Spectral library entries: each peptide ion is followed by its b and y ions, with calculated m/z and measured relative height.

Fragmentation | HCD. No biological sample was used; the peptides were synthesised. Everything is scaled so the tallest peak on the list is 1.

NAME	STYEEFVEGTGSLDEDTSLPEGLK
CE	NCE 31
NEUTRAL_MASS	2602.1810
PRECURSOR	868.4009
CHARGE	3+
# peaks
147.113 Th, 0.386 [y1]
189.087 Th, 0.082 [b2]
260.197 Th, 0.024 [y2]
317.218 Th, 0.204 [y3]
352.150 Th, 0.039 [b3]
446.261 Th, 0.015 [y4]
481.193 Th, 0.081 [b4]
543.314 Th, 1.000 [y5]
610.235 Th, 0.100 [b5]
656.398 Th, 0.218 [y6]
730.859 Th, 0.034 [y14^2]
743.430 Th, 0.175 [y7]
757.304 Th, 0.045 [b6]
781.383 Th, 0.086 [y15^2]
844.477 Th, 0.105 [y8]
874.415 Th, 0.025 [y17^2]
959.504 Th, 0.250 [y9]
997.484 Th, 0.014 [y19^2]
1042.436 Th, 0.012 [b9]
1088.547 Th, 0.183 [y10]
1143.484 Th, 0.017 [b10]
1203.574 Th, 0.188 [y11]
1316.658 Th, 0.030 [y12]
1403.690 Th, 0.064 [y13]
1561.759 Th, 0.044 [y15]

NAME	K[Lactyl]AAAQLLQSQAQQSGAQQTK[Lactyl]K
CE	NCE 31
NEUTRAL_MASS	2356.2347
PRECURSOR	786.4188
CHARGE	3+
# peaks
147.113 Th, 0.438 [y1]
271.650 Th, 0.053 [b5^2]
272.160 Th, 0.417 [b2]
328.192 Th, 0.067 [b6^2]
343.198 Th, 0.654 [b3]
347.229 Th, 0.389 [y2]
384.734 Th, 0.295 [b7^2]
388.219 Th, 0.017 [y6^2]
414.235 Th, 0.289 [b4]
448.277 Th, 0.456 [y3]
448.764 Th, 0.125 [b8^2]
492.280 Th, 0.118 [b9^2]
524.275 Th, 0.072 [y9^2]
542.293 Th, 0.541 [b5]
576.335 Th, 0.330 [y4]
588.304 Th, 0.006 [y10^2]
591.828 Th, 0.241 [b11^2]
655.377 Th, 0.799 [b6]
687.852 Th, 0.006 [y12^2]
704.394 Th, 0.178 [y5]
719.886 Th, 0.029 [b13^2]
763.402 Th, 0.039 [b14^2]
768.461 Th, 0.518 [b7]
775.431 Th, 0.180 [y6]
827.431 Th, 0.143 [b16^2]
832.452 Th, 0.656 [y7]
896.520 Th, 0.251 [b8]
919.484 Th, 1.000 [y8]
955.490 Th, 0.050 [b18^2]
972.511 Th, 0.007 [y17^2]
983.552 Th, 0.038 [b9]
1006.014 Th, 0.023 [b19^2]
1047.543 Th, 0.541 [y9]
1111.611 Th, 0.082 [b10]
1175.601 Th, 0.329 [y10]
1182.648 Th, 0.097 [b11]
1246.639 Th, 0.273 [y11]
1310.706 Th, 0.013 [b12]
1374.697 Th, 0.033 [y12]
1438.765 Th, 0.008 [b13]
1461.729 Th, 0.078 [y13]
1582.818 Th, 0.005 [b15]
1589.788 Th, 0.015 [y14]

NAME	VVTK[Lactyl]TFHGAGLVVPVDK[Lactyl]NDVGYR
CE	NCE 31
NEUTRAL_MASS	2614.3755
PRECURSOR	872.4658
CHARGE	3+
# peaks
175.119 Th, 0.411 [y1]
199.144 Th, 0.093 [b2]
338.182 Th, 0.233 [y2]
395.204 Th, 0.158 [y3]
462.233 Th, 1.000 [y7^2]
494.272 Th, 0.113 [y4]
507.274 Th, 0.063 [b9^2]
535.785 Th, 0.070 [b10^2]
569.280 Th, 0.050 [y9^2]
592.327 Th, 0.061 [b11^2]
601.356 Th, 0.057 [b5]
609.299 Th, 0.096 [y5]
617.807 Th, 0.355 [y10^2]
667.341 Th, 0.066 [y11^2]
723.342 Th, 0.037 [y6]
773.417 Th, 0.018 [y13^2]
923.458 Th, 0.075 [y7]
942.504 Th, 0.013 [b8]
1013.541 Th, 0.045 [b9]
1038.485 Th, 0.114 [y8]
1061.563 Th, 0.013 [b19^2]
1070.563 Th, 0.117 [b10]
1111.097 Th, 0.040 [b20^2]
1137.553 Th, 0.289 [y9]
1183.647 Th, 0.162 [b11]
1234.606 Th, 0.412 [y10]
1282.715 Th, 0.190 [b12]
1381.784 Th, 0.051 [b13]
1432.743 Th, 0.009 [y12]

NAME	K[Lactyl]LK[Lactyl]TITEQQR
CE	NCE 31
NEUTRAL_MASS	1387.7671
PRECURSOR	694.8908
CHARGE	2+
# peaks
175.119 Th, 0.566 [y1]
303.178 Th, 0.087 [y2]
314.207 Th, 0.383 [b2]
415.255 Th, 0.012 [b6^2]
431.236 Th, 0.174 [y3]
514.324 Th, 0.604 [b3]
538.291 Th, 0.037 [y8^2]
560.279 Th, 0.059 [y4]
607.835 Th, 0.018 [b9^2]
615.371 Th, 0.039 [b4]
661.326 Th, 0.576 [y5]
774.410 Th, 0.401 [y6]
829.503 Th, 0.036 [b6]
875.458 Th, 0.741 [y7]
1075.574 Th, 1.000 [y8]
1188.658 Th, 0.179 [y9]

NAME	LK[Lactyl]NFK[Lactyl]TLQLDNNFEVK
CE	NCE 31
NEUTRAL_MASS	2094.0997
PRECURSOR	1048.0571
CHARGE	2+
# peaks
147.113 Th, 0.421 [y1]
246.181 Th, 0.214 [y2]
314.207 Th, 1.000 [b2]
375.224 Th, 0.174 [y3]
428.250 Th, 0.726 [b3]
522.292 Th, 0.103 [y4]
575.319 Th, 0.336 [b4]
636.335 Th, 0.094 [y5]
673.372 Th, 0.008 [b10^2]
750.378 Th, 0.242 [y6]
760.901 Th, 0.016 [y12^2]
775.435 Th, 0.101 [b5]
860.949 Th, 0.015 [b13^2]
865.405 Th, 0.355 [y7]
876.483 Th, 0.081 [b6]
891.457 Th, 0.029 [y14^2]
975.004 Th, 0.010 [b15^2]
978.489 Th, 0.331 [y8]
989.567 Th, 0.050 [b7]
991.515 Th, 0.039 [y15^2]
1106.548 Th, 0.278 [y9]
1117.625 Th, 0.061 [b8]
1219.632 Th, 0.309 [y10]
1230.709 Th, 0.034 [b9]
1320.679 Th, 0.511 [y11]
1345.736 Th, 0.006 [b10]
1520.796 Th, 0.197 [y12]
1667.864 Th, 0.103 [y13]
1720.891 Th, 0.020 [b13]
1781.907 Th, 0.149 [y14]
1849.933 Th, 0.001 [b14]

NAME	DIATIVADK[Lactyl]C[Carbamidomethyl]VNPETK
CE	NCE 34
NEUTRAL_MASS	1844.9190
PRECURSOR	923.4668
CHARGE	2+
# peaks
147.113 Th, 0.150 [y1]
229.118 Th, 0.754 [b2]
248.160 Th, 0.307 [y2]
300.155 Th, 0.364 [b3]
401.203 Th, 0.379 [b4]
474.256 Th, 1.000 [y4]
500.271 Th, 0.100 [b9^2]
514.287 Th, 0.120 [b5]
588.299 Th, 0.475 [y5]
613.356 Th, 0.049 [b6]
687.367 Th, 0.163 [y6]
1332.646 Th, 0.041 [y11]
1372.678 Th, 0.060 [b12]

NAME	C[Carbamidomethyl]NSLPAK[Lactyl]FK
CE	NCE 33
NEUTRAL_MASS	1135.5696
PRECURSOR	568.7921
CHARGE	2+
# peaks
147.113 Th, 0.073 [y1]
294.181 Th, 0.082 [y2]
331.697 Th, 0.056 [y5^2]
388.239 Th, 0.005 [y6^2]
494.297 Th, 0.140 [y3]
495.739 Th, 0.005 [b8^2]
565.334 Th, 0.090 [y4]
662.387 Th, 1.000 [y5]
775.471 Th, 0.114 [y6]
862.503 Th, 0.203 [y7]
976.546 Th, 0.040 [y8]

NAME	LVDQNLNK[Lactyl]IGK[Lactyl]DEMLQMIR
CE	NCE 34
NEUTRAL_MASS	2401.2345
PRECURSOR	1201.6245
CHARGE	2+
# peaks
175.119 Th, 0.252 [y1]
213.160 Th, 0.074 [b2]
288.203 Th, 0.089 [y2]
328.187 Th, 0.045 [b3]
419.243 Th, 0.178 [y3]
456.245 Th, 0.042 [b4]
547.302 Th, 0.114 [y4]
570.288 Th, 0.111 [b5]
660.386 Th, 0.092 [y5]
683.372 Th, 0.075 [b6]
791.427 Th, 0.090 [y6]
920.469 Th, 0.234 [y7]
997.531 Th, 0.077 [b8]
1035.496 Th, 0.213 [y8]
1235.612 Th, 0.104 [y9]
1292.634 Th, 1.000 [y10]
1405.718 Th, 0.444 [y11]
1605.834 Th, 0.108 [y12]
1719.877 Th, 0.167 [y13]
1832.961 Th, 0.056 [y14]

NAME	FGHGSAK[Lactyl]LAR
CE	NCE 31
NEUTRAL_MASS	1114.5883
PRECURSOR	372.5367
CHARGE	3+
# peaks
171.582 Th, 0.004 [b3^2]
175.119 Th, 0.339 [y1]
180.124 Th, 0.050 [y3^2]
200.092 Th, 0.002 [b4^2]
205.097 Th, 0.010 [b2]
243.608 Th, 0.005 [b5^2]
246.156 Th, 0.656 [y2]
279.127 Th, 0.006 [b6^2]
280.182 Th, 0.088 [y4^2]
315.700 Th, 0.009 [y5^2]
342.156 Th, 0.117 [b3]
359.240 Th, 1.000 [y3]
379.185 Th, 0.039 [b7^2]
399.178 Th, 0.059 [b4]
456.257 Th, 0.033 [y8^2]
471.246 Th, 0.001 [b9^2]
484.767 Th, 0.030 [y9^2]
486.210 Th, 0.099 [b5]
557.247 Th, 0.241 [b6]
559.356 Th, 0.145 [y4]
630.393 Th, 0.030 [y5]
717.425 Th, 0.008 [y6]
757.363 Th, 0.113 [b7]
774.447 Th, 0.043 [y7]
870.447 Th, 0.002 [b8]

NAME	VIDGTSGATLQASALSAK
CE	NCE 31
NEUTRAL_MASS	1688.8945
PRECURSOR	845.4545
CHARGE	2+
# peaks
147.113 Th, 0.635 [y1]
213.160 Th, 0.786 [b2]
218.150 Th, 0.191 [y2]
305.182 Th, 0.492 [y3]
328.187 Th, 0.349 [b3]
385.208 Th, 0.175 [b4]
418.266 Th, 0.283 [y4]
486.256 Th, 0.214 [b5]
489.303 Th, 0.240 [y5]
573.288 Th, 0.042 [b6]
576.335 Th, 0.438 [y6]
647.372 Th, 0.543 [y7]
653.354 Th, 0.047 [y14^2]
701.346 Th, 0.022 [b8]
775.431 Th, 0.397 [y8]
795.920 Th, 0.028 [y17^2]
802.394 Th, 0.105 [b9]
888.515 Th, 0.476 [y9]
989.563 Th, 0.526 [y10]
1060.600 Th, 0.218 [y11]
1114.574 Th, 0.028 [b12]
1117.621 Th, 0.671 [y12]
1204.653 Th, 1.000 [y13]
1305.701 Th, 0.239 [y14]
1362.722 Th, 0.299 [y15]
1477.749 Th, 0.876 [y16]
1590.833 Th, 0.036 [y17]

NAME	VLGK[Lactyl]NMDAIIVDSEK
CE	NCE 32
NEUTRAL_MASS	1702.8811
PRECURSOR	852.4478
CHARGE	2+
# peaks
147.113 Th, 0.314 [y1]
213.160 Th, 0.773 [b2]
270.181 Th, 0.142 [b3]
276.155 Th, 0.138 [y2]
363.187 Th, 0.585 [y3]
470.297 Th, 0.125 [b4]
478.214 Th, 0.783 [y4]
495.261 Th, 0.087 [y9^2]
560.781 Th, 0.005 [y10^2]
564.310 Th, 0.004 [b10^2]
577.283 Th, 0.909 [y5]
584.340 Th, 0.107 [b5]
671.358 Th, 0.002 [b12^2]
690.367 Th, 0.926 [y6]
715.381 Th, 0.056 [b6]
717.861 Th, 0.076 [y12^2]
746.372 Th, 0.045 [y13^2]
779.395 Th, 0.011 [b14^2]
802.914 Th, 0.036 [y14^2]
803.451 Th, 0.483 [y7]
830.408 Th, 0.070 [b7]
874.488 Th, 0.449 [y8]
901.445 Th, 0.122 [b8]
989.515 Th, 0.872 [y9]
1014.529 Th, 0.077 [b9]
1120.555 Th, 0.524 [y10]
1127.613 Th, 0.009 [b10]
1226.681 Th, 0.004 [b11]
1234.598 Th, 1.000 [y11]
1341.708 Th, 0.002 [b12]
1428.740 Th, 0.007 [b13]
1434.714 Th, 0.068 [y12]
1491.736 Th, 0.409 [y13]
1557.783 Th, 0.002 [b14]

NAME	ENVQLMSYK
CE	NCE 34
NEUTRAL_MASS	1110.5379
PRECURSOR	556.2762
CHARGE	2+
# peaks
147.113 Th, 1.000 [y1]
244.093 Th, 0.291 [b2]
310.176 Th, 0.189 [y2]
343.161 Th, 0.137 [b3]
397.208 Th, 0.549 [y3]
528.249 Th, 0.399 [y4]
641.333 Th, 0.692 [y5]
769.391 Th, 0.426 [y6]
868.460 Th, 0.257 [y7]

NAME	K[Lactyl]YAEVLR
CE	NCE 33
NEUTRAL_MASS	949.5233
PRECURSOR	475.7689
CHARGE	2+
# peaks
175.119 Th, 0.389 [y1]
288.203 Th, 0.074 [y2]
294.179 Th, 0.046 [y5^2]
364.187 Th, 0.048 [b2]
387.271 Th, 0.121 [y3]
435.224 Th, 0.074 [b3]
516.314 Th, 0.136 [y4]
587.351 Th, 1.000 [y5]
750.414 Th, 0.574 [y6]

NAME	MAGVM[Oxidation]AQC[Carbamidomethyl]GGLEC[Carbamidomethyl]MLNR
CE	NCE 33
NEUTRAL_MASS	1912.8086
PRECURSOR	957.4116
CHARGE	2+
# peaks
175.119 Th, 1.000 [y1]
203.085 Th, 0.369 [b2]
260.106 Th, 0.527 [b3]
289.162 Th, 0.370 [y2]
359.175 Th, 0.182 [b4]
402.246 Th, 0.271 [y3]
506.210 Th, 0.118 [b5]
533.286 Th, 0.202 [y4]
992.465 Th, 0.172 [y8]
1049.487 Th, 0.341 [y9]